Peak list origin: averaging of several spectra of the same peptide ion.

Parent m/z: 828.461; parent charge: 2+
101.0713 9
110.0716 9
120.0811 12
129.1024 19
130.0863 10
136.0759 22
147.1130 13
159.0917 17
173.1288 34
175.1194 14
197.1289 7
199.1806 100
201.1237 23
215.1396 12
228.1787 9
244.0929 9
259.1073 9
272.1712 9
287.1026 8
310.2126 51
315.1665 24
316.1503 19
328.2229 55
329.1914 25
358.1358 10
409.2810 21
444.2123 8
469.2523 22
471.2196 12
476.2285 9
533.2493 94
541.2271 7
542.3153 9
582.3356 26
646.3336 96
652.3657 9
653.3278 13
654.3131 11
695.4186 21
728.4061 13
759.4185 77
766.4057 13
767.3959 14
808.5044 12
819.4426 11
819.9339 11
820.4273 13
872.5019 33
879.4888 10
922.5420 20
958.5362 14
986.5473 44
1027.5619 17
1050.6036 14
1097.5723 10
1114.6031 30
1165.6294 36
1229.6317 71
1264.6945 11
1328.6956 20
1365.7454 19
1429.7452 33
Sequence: IITVDQNLILGM(ox)GPR
Conf.: firm, 99%
Chemical formula: C72H126N20O22S
Theoretical neutral mass: 1654.9076 Da
Order not shown by the fragments: none
Fragment ions:
199.1806	a2
646.3336	y6
533.2493	y5
759.4185	y7
1229.6317	y11
328.2229	b3
310.2126	b3-H2O
986.5473	y9
1165.6294	y11-CH4SO
173.1288	int TV-CO
872.5019	y8
1429.7452	y13
1114.6031	y10
582.3356	y6-CH4SO
329.1914	y3
201.1237	int TV
469.2523	y5-CH4SO
409.2810	b4-H2O
695.4186	y7-CH4SO
1328.6956	y12
922.5420	y9-CH4SO
1365.7454	y13-CH4SO
316.1503	int TVD
767.3959	b7-NH3
1050.6036	y10-CH4SO
175.1194	y1
766.4057	b7-H2O
471.2196	int DQNL
808.5044	y8-CH4SO
215.1396	int IT
1264.6945	y12-CH4SO
879.4888	b8-H2O
358.1358	int DQN
1097.5723	y10-NH3
101.0713	imm Q
652.3657	b6-H2O
244.0929	int DQ
476.2285	y4
542.3153	b5
272.1712	y2
444.2123	int TVDQ
197.1289	int IT-H2O

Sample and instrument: organism=Escherichia coli. MS/MS fragmentation: HCD.